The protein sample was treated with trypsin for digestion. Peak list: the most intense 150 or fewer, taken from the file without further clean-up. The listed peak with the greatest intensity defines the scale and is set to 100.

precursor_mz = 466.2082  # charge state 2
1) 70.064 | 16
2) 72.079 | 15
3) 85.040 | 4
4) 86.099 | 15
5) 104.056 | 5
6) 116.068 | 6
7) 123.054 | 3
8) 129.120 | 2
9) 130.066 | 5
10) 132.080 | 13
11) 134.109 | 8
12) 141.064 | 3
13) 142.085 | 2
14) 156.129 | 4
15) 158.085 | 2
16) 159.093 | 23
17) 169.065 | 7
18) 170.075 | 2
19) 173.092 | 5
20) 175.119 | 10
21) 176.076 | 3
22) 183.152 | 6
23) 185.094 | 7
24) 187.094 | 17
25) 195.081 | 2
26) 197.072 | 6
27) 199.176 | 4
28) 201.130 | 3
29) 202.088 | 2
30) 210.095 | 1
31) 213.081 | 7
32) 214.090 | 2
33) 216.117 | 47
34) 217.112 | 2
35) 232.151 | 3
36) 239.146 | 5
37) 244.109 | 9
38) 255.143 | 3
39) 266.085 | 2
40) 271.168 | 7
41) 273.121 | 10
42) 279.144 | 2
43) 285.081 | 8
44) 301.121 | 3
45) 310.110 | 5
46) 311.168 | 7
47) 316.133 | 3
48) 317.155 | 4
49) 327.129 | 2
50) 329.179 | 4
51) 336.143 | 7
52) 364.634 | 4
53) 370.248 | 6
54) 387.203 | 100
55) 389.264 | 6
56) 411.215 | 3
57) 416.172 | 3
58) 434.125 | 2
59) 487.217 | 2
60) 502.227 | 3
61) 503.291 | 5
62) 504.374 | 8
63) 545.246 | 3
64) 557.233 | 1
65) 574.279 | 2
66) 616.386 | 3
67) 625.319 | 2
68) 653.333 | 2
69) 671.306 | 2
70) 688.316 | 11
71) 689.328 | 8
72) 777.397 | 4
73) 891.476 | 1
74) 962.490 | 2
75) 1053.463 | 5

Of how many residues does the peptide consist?
7 residues long.

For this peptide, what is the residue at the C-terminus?
R, arginine.

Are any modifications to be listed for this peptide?
No modifications to list.

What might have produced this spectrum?
* GWWDPDR (confidence 98%)

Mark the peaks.
y3 = 387.203; a2 = 216.117; immonium W = 159.093; immonium P = 70.064; y5 = 688.316; y1 = 175.119; y2-NH3 = 273.121; b2 = 244.109; y5 M+1 = 689.328; y5-NH3++ = 336.143; y4 = 502.227

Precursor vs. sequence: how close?
Calculated m/z: 466.2065; error: +3.7 ppm.